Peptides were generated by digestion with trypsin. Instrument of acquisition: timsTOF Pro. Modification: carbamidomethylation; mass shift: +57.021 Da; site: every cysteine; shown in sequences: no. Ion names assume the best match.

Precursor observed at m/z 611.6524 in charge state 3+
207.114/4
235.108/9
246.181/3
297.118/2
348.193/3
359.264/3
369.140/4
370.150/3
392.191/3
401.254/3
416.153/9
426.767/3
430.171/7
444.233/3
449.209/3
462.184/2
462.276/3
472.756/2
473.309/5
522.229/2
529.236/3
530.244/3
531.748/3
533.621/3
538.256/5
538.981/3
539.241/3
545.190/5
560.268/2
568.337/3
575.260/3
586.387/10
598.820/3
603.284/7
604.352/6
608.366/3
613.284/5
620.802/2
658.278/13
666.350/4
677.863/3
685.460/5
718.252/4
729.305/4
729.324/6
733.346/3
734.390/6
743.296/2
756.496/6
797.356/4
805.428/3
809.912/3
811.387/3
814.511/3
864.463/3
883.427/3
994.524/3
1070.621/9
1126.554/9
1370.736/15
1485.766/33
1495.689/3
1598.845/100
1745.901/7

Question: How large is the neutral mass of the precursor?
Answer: Applying (m/z − 1.00728) × 3 yields 1831.935 Da.

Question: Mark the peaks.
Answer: {"y2": 246.181, "y3": 359.264, "y4": 473.309, "y5": 586.387, "y6": 685.460, "y7": 756.496, "y11": 1070.621, "y12 2+": 604.352, "y13": 1370.736, "y14": 1485.766, "y15": 1598.845, "y15 3+": 533.621, "y16": 1745.901, "b2": 235.108, "b3": 348.193, "b10 2+": 539.241, "y14-H2O 2+": 734.390, "y16-H2O 2+": 864.463, "b14-NH3 2+": 729.324, "a2": 207.114, "internal-DYH": 416.153, "internal-YHE": 430.171, "internal-LDYH": 529.236}

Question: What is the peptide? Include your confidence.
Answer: SFLDYHEAGGAVINIVK
Confidence: confident